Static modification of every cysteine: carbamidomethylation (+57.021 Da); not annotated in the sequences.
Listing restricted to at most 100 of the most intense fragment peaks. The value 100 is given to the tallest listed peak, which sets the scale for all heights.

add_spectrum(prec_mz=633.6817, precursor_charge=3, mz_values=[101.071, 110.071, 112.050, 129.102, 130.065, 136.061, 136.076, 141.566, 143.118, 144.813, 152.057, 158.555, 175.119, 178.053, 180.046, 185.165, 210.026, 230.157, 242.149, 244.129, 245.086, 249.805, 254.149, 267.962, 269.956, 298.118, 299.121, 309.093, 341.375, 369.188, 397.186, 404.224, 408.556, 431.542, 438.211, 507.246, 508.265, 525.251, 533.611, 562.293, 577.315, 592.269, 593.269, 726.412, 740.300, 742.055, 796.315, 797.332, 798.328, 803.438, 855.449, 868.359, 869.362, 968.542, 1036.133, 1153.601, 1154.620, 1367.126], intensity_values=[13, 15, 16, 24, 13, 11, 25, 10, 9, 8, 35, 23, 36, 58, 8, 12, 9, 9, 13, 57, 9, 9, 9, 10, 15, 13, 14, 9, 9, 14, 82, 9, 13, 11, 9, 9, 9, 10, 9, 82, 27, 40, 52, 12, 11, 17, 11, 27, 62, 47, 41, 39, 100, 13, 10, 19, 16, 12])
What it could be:
  AGEGAKVIELQGIAGTSAAR, probability 90%
Mass error: +0.6 ppm | Explained intensity: 24% | Cleavages seen: 8 of 19 | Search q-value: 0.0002 | Protein: Ribose import binding protein RbsB (rbsB, P02925) | Position in protein: 145-164 | Protein's organism: Escherichia coli | Neutral mass: 1898.023 Da | Stretches of unproven order: A1-I8, I13-A14, G15-T16, S17-A19
Ion assignments: a2 = 101.071; y1 = 175.119; internal GIA = 242.149; y4 = 404.224; y6 = 562.293; b12 2+ = 577.315; b8 = 726.412; y9 = 803.438; b9 = 855.449; b10 = 968.542; b12 = 1153.601

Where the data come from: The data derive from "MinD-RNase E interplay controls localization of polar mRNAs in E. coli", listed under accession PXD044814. The sample derives from Escherichia coli. Sample details: strain: chi1488 (minicell-producing); material: minicells (cell poles); extract: anti-GFP pull-down of MS2-GFP-bound RNA, on-bead tryptic digest. Proteolysis was carried out with trypsin. For these measurements the instrument was Q Exactive Plus. The peak lists were processed by MaxQuant, which moves fragments of known charge to their 1+ m/z.